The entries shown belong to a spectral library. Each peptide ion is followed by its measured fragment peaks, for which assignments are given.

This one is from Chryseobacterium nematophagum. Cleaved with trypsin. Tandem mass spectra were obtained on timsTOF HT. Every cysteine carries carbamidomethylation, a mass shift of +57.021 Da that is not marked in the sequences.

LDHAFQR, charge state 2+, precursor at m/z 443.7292
253.091 0.051 <internal DH>
286.153 0.048 <y2-NH3>
303.173 0.022
303.181 0.028 <y2>
304.176 0.024
306.118 0.028
324.132 0.033 <internal DHA>
338.160 0.040
338.177 0.027
344.683 0.027
348.171 0.070 <b3-H2O>
352.123 0.025
366.177 0.169 <b3>
367.170 0.041
370.690 0.021
419.206 0.024 <b4-H2O>
421.226 0.027
433.216 0.033 <y3-NH3>
437.214 0.047 <b4>
450.246 0.332 <y3>
504.256 0.023 <y4-NH3>
521.283 1.000 <y4>
529.937 0.023
566.274 0.022 <b5-H2O>
584.286 0.027 <b5>
599.251 0.035
601.353 0.044
641.324 0.033
658.340 0.867 <y5>
731.398 0.027
755.361 0.117 <y6-H2O>
756.338 0.026 <y6-NH3>
773.367 0.625 <y6>
783.353 0.022
807.428 0.039
851.412 0.022
868.445 0.155
869.412 0.042
885.407 0.046
886.450 0.318 <parent>
Estimated confidence: 99%

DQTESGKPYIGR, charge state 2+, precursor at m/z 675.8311
439.147 0.012
474.185 0.015 <b4>
503.250 0.010
504.278 0.015
554.300 0.016 <y10²⁺>
561.217 0.013 <b5>
564.245 0.011
600.227 0.021 <b6-H2O>
605.344 0.116 <y5>
605.359 0.011
609.815 0.025 <y11-NH3²⁺>
609.825 0.010
610.307 0.013
618.235 0.015 <b6>
618.319 0.040 <y11²⁺>
637.325 0.013
640.766 0.020
646.354 0.012
646.833 0.012
662.836 0.010
666.836 0.040 <parent-H2O²⁺>
728.332 0.014 <b7-H2O>
733.439 0.023 <y6>
790.448 0.027
790.457 0.036 <y7>
877.496 0.116 <y8>
890.389 0.037
890.410 0.014
1006.522 0.039 <y9>
1006.546 0.018
1019.435 0.012
1107.583 0.125 <y10>
1314.636 0.033
1332.666 0.085
1333.501 0.014
1333.634 0.053
1350.669 1.000 <parent>
1351.555 0.062
Estimated confidence: 99%